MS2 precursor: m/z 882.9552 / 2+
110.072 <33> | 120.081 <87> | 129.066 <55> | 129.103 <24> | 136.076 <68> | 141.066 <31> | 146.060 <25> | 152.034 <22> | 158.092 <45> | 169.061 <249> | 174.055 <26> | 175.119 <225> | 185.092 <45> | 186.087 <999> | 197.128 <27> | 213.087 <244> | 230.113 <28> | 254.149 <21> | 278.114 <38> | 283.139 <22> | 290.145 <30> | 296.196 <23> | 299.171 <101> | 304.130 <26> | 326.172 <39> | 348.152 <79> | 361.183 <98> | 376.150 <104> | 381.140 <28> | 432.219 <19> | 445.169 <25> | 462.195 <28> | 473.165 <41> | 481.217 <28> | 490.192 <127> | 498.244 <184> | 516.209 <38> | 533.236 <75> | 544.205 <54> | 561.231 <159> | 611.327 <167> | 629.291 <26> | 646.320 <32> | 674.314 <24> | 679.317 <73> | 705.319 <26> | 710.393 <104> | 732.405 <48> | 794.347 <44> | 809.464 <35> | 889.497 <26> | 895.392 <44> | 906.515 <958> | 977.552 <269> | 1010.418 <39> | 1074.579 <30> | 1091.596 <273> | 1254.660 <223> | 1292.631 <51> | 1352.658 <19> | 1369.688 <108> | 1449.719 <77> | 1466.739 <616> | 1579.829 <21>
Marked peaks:
175.12  y1
290.15  y2
361.18  y3
498.24  y4
611.33  y5
710.39  y6
809.46  y7
906.52  y8
977.55  y9
1091.60  y10
1254.66  y11
1369.69  y12
1466.74  y13
1579.83  y14
186.09  b2
299.17  b3
674.31  b6
481.22  y4-NH3
889.50  y8-NH3
1074.58  y10-NH3
1352.66  y12-NH3
1449.72  y13-NH3
169.06  b2-NH3
158.09  a2
646.32  a6
185.09  int(PD-CO)
197.13  int(PV)
213.09  int(PD)
278.11  int(YN)
283.14  int(NAP)
296.20  int(PVV)
326.17  int(LPD)
376.15  int(PDY)
490.19  int(PDYN)
561.23  int(PDYNA)
110.07  imm H
136.08  imm Y
Rank 1: GQLPDYNAPVVLHADR (confidence 0.99)
Mods: none
Chemical formula: C78H121N23O24
Mass error: +0.2 ppm
Matched intensity: 84%
Bond coverage: 14 of 15
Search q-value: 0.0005
Neutral mass: 1763.896 Da
Stretches of unproven order: G1-Q2

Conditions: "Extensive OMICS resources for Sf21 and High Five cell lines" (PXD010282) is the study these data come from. The study covers Spodoptera frugiperda and Trichoplusia ni. Sample details: strain: Sf21; material: cells; extract: tryptic peptides, high pH reversed-phase prefractionated; method: MaxQuant Andromeda peak list, HCD FTMS. Protein digestion was performed with trypsin. These are deconvoluted peaks, so an ion of higher charge, the precursor included, can appear at its 1+ m/z.